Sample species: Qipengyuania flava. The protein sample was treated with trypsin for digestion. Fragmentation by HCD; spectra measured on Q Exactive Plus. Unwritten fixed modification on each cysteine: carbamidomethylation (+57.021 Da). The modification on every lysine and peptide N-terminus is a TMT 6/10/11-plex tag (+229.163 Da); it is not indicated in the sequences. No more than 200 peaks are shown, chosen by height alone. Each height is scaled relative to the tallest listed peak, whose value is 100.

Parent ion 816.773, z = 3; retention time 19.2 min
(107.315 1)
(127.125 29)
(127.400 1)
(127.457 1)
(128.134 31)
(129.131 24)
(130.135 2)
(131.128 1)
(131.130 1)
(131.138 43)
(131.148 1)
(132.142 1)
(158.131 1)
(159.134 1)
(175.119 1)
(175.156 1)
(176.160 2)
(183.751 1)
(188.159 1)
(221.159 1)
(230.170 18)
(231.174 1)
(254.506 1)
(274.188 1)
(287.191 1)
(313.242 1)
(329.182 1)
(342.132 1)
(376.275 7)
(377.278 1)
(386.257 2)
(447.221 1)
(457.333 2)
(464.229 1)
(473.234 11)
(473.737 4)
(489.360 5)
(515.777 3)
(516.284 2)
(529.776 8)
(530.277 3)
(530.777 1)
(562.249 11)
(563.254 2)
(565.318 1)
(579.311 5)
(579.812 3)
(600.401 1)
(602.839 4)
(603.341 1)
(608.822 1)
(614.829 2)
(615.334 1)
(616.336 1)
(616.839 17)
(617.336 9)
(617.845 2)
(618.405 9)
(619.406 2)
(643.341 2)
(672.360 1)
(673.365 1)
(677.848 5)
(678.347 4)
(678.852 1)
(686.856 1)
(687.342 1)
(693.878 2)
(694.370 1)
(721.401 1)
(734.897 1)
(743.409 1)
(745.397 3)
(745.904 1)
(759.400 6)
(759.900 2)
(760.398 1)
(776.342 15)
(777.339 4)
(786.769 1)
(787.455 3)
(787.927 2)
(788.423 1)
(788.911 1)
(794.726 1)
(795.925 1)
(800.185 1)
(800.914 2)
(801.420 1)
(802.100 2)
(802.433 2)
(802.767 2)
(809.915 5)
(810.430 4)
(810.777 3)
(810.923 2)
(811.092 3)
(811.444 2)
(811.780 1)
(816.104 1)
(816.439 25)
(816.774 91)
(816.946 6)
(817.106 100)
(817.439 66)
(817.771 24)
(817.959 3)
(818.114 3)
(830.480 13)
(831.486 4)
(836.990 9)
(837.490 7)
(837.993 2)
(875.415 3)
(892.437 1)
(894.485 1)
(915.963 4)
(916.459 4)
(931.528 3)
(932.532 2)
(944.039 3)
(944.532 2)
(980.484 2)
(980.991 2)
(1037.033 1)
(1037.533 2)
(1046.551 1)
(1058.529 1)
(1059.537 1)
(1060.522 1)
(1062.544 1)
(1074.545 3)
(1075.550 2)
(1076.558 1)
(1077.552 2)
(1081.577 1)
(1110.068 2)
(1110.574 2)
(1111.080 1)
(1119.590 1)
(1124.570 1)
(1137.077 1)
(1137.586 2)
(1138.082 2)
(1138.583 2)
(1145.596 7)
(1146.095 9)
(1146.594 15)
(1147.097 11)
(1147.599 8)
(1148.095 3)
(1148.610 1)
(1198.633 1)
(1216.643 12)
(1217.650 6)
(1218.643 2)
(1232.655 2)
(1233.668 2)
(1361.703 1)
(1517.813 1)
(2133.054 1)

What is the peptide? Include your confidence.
{"GCDVDVKPGMTPDELK": "near certain, 99%"}

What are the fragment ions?
127.125 = reporter ion, 128.134 = reporter ion, 129.131 = reporter ion, 130.135 = reporter ion, 131.138 = reporter ion, 131.148 = reporter ion, 132.142 = reporter ion M+1, 230.170 = intact tag, 231.174 = intact tag M+1, 287.191 = b1, 342.132 = int. PDE, 376.275 = y1, 377.278 = y1 M+1, 447.221 = b2, 457.333 = int. VK, 489.360 = y2, 562.249 = b3, 563.254 = b3 M+1, 600.401 = y3-H2O, 608.822 = y9++, 616.839 = b7++, 617.336 = b7++ M+1, 618.405 = y3, 619.406 = y3 M+1, 693.878 = b9++, 759.400 = b10++, 759.900 = b10++ M+1, 760.398 = b10++ M+2, 776.342 = b5, 777.339 = b5 M+1, 787.455 = y10++, 800.914 = b11-H2O++, 801.420 = b11-H2O++ M+1, 809.915 = b11++, 810.777 = p-H2O+++, 811.092 = p-NH3+++, 816.774 = p+++, 817.106 = p+++ M+1, 817.439 = p+++ M+2, 817.771 = p+++ M+3, 830.480 = y5, 831.486 = y5 M+1, 836.990 = y11++, 837.490 = y11++ M+1, 837.993 = y11++ M+2, 875.415 = b6, 915.963 = b13++, 916.459 = b13++ M+1, 931.528 = y6, 932.532 = y6 M+1, 944.039 = y13++, 980.484 = b14++, 980.991 = b14++ M+1, 1037.033 = b15++, 1037.533 = b15++ M+1, 1081.577 = y15++, 1119.590 = y8, 1198.633 = y9-H2O, 1216.643 = y9, 1217.650 = y9 M+1, 1218.643 = y9 M+2, 1232.655 = b7, 1233.668 = b7 M+1